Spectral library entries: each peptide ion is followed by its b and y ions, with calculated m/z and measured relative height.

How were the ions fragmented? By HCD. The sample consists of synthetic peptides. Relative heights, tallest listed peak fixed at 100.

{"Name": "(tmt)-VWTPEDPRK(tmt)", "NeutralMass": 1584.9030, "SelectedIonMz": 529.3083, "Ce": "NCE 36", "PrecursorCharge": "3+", "m_z": [315.218, 329.239, 376.276, 515.318, 616.366, 629.430, 842.461, 957.488], "y": [100.0, 8.0, 6.0, 6.0, 9.0, 1.0, 1.0, 20.0], "assignment": ["y3 2+", "b1", "y1", "b2", "b3", "y3", "b5", "b6"]}

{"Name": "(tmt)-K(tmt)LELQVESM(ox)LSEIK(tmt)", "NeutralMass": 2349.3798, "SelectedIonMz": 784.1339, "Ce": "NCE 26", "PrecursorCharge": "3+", "m_z": [376.276, 489.360, 535.852, 585.387, 618.402, 649.908, 693.424, 705.434, 766.942, 818.518, 823.484, 867.000, 931.521, 988.063], "y": [50.0, 50.0, 50.0, 50.0, 50.0, 100.0, 50.0, 100.0, 75.0, 50.0, 100.0, 50.0, 50.0, 50.0], "assignment": ["y1", "y2", "b5 2+", "b6 2+", "y3", "b7 2+", "b8 2+", "y4", "b9 2+", "y5", "b10 2+", "b11 2+", "b12 2+", "b13 2+"]}

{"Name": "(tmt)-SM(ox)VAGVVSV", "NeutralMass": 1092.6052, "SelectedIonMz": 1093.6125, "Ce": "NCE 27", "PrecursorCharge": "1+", "m_z": [317.202, 464.238, 563.306, 634.343, 691.365, 777.417, 790.433, 889.501, 976.534], "y": [8.0, 14.0, 30.0, 42.0, 24.0, 2.0, 100.0, 97.0, 31.0], "assignment": ["b1", "b2", "b3", "b4", "b5", "y8", "b6", "b7", "b8"]}

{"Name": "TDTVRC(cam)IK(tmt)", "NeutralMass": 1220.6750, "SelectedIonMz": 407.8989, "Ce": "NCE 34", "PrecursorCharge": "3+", "m_z": [217.082, 318.130, 376.276, 403.249, 452.784, 489.360, 503.307, 560.821, 649.390], "y": [13.0, 1.0, 18.0, 11.0, 14.0, 5.0, 100.0, 53.0, 7.0], "assignment": ["b2", "b3", "y1", "y4 2+", "y5 2+", "y2", "y6 2+", "y7 2+", "y3"]}

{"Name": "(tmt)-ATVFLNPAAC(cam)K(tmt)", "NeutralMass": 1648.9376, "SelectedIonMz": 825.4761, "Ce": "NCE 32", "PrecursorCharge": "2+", "m_z": [301.207, 376.276, 388.220, 402.255, 501.323, 536.306, 607.344, 648.392, 678.381, 761.476, 775.433, 875.519, 889.476, 972.572, 1002.560, 1043.609, 1114.646, 1149.629, 1248.697, 1274.677, 1349.745], "y": [25.0, 18.0, 2.0, 31.0, 47.0, 26.0, 21.0, 50.0, 7.0, 46.0, 100.0, 64.0, 44.0, 2.0, 22.0, 8.0, 7.0, 29.0, 9.0, 3.0, 12.0], "assignment": ["b1", "y1", "y5 2+", "b2", "b3", "y2", "y3", "b4", "y4", "b5", "y5", "b6", "y6", "b7", "y7", "b8", "b9", "y8", "y9", "b10", "y10"]}

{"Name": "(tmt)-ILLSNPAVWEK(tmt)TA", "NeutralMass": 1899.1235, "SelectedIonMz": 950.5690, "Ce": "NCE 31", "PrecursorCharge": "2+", "m_z": [343.254, 456.338, 548.361, 569.422, 656.454, 677.403, 770.497, 855.521, 863.482, 906.045, 938.587, 962.551, 1033.588, 1037.656, 1130.641, 1223.735, 1244.684, 1331.716, 1352.778, 1444.800, 1557.884], "y": [97.0, 100.0, 44.0, 91.0, 50.0, 33.0, 91.0, 30.0, 68.0, 22.0, 22.0, 21.0, 9.0, 32.0, 81.0, 8.0, 22.0, 30.0, 8.0, 21.0, 15.0], "assignment": ["b1", "b2", "y3", "b3", "b4", "y4", "b5", "b11 2+", "y5", "b12 2+", "b7", "y6", "y7", "b8", "y8", "b9", "y9", "y10", "b10", "y11", "y12"]}

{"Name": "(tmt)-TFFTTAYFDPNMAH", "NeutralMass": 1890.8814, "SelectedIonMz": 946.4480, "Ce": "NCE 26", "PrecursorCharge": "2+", "m_z": [156.077, 227.114, 331.218, 358.154, 472.197, 478.286, 569.250, 625.355, 684.277, 726.402, 827.450, 831.345, 898.487, 994.409, 1061.551, 1065.446, 1208.619, 1267.541, 1323.646, 1534.742, 1665.782, 1736.819], "y": [68.0, 31.0, 5.0, 9.0, 3.0, 6.0, 100.0, 8.0, 9.0, 6.0, 8.0, 5.0, 24.0, 4.0, 19.0, 3.0, 15.0, 4.0, 93.0, 3.0, 5.0, 8.0], "assignment": ["y1", "y2", "b1", "y3", "y4", "b2", "y5", "b3", "y6", "b4", "b5", "y7", "b6", "y8", "b7", "y9", "b8", "y11", "b9", "b11", "b12", "b13"]}

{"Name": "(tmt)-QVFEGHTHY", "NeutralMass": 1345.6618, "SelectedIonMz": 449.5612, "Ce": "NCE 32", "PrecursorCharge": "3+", "m_z": [120.081, 182.081, 279.127, 307.638, 319.140, 358.229, 420.188, 445.693, 457.297, 464.248, 514.772, 557.247, 583.301, 604.366, 614.268, 733.408, 743.311, 790.430, 890.379, 927.489, 1028.536], "y": [67.0, 14.0, 5.0, 5.0, 24.0, 72.0, 13.0, 2.0, 100.0, 3.0, 4.0, 5.0, 3.0, 32.0, 19.0, 10.0, 15.0, 12.0, 6.0, 4.0, 4.0], "assignment": ["immonium F", "y1", "y4 2+", "y5 2+", "y2", "b1", "y3", "y7 2+", "b2", "b6 2+", "b7 2+", "y4", "b8 2+", "b3", "y5", "b4", "y6", "b5", "y7", "b6", "b7"]}

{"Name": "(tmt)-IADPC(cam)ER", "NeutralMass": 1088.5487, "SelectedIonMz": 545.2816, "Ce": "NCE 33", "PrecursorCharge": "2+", "m_z": [175.119, 304.162, 343.254, 414.291, 529.318, 561.245, 626.371, 747.309, 786.402, 915.444], "y": [10.0, 1.0, 5.0, 3.0, 91.0, 100.0, 1.0, 3.0, 2.0, 3.0], "assignment": ["y1", "y2", "b1", "b2", "b3", "y4", "b4", "y6", "b5", "b6"]}

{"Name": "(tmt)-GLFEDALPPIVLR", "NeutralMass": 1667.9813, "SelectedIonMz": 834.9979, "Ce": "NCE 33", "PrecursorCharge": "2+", "m_z": [175.119, 287.192, 288.203, 387.271, 400.276, 547.344, 597.408, 676.387, 694.461, 791.414, 807.545, 862.451, 878.582, 975.535, 993.609, 1072.588, 1122.652, 1269.720, 1282.724, 1381.793, 1382.804, 1494.877], "y": [43.0, 25.0, 7.0, 6.0, 35.0, 19.0, 6.0, 20.0, 66.0, 87.0, 14.0, 69.0, 82.0, 100.0, 21.0, 3.0, 16.0, 24.0, 3.0, 2.0, 8.0, 5.0], "assignment": ["y1", "b1", "y2", "y3", "b2", "b3", "y5", "b4", "y6", "b5", "y7", "b6", "y8", "b7", "y9", "b8", "y10", "y11", "b10", "b11", "y12", "b12"]}

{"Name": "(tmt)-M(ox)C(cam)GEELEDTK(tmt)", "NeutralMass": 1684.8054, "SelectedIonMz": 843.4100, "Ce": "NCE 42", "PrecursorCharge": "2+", "m_z": [376.276, 377.206, 477.323, 592.350, 721.393, 834.477, 852.343, 963.520, 1092.562, 1149.584, 1309.614], "y": [32.0, 6.0, 100.0, 21.0, 12.0, 13.0, 2.0, 7.0, 2.0, 10.0, 4.0], "assignment": ["y1", "b1", "y2", "y3", "y4", "y5", "b5", "y6", "y7", "y8", "y9"]}

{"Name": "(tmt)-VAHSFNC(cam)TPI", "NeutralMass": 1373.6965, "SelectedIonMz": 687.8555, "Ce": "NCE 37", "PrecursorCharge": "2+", "m_z": [229.155, 329.239, 330.202, 386.221, 400.276, 443.243, 523.258, 537.335, 573.782, 624.367, 771.435, 885.478, 1045.509, 1146.556], "y": [100.0, 15.0, 5.0, 17.0, 37.0, 72.0, 14.0, 46.0, 3.0, 35.0, 13.0, 25.0, 7.0, 2.0], "assignment": ["y2", "b1", "y3", "b5 2+", "b2", "b6 2+", "b7 2+", "b3", "b8 2+", "b4", "b5", "b6", "b7", "b8"]}

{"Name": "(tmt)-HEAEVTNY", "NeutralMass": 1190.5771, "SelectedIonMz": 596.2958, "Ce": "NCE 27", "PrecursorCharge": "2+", "m_z": [182.081, 296.124, 348.679, 367.229, 397.172, 398.214, 448.737, 496.272, 505.759, 567.309, 696.351, 795.420, 896.468, 1010.510], "y": [14.0, 45.0, 59.0, 7.0, 23.0, 63.0, 41.0, 14.0, 34.0, 20.0, 100.0, 100.0, 62.0, 14.0], "assignment": ["y1", "y2", "b4 2+", "b1", "y3", "b5 2+", "b6 2+", "b2", "b7 2+", "b3", "b4", "b5", "b6", "b7"]}

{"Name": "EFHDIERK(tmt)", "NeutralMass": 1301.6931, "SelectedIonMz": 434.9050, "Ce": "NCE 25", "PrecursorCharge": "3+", "m_z": [266.692, 277.118, 331.213, 376.276, 387.755, 414.177, 445.269, 464.220, 513.798, 529.204, 587.333], "y": [6.0, 3.0, 5.0, 9.0, 31.0, 4.0, 87.0, 21.0, 100.0, 2.0, 8.0], "assignment": ["y2 2+", "b2", "y3 2+", "y1", "y4 2+", "b3", "y5 2+", "b7 2+", "y6 2+", "b4", "y7 2+"]}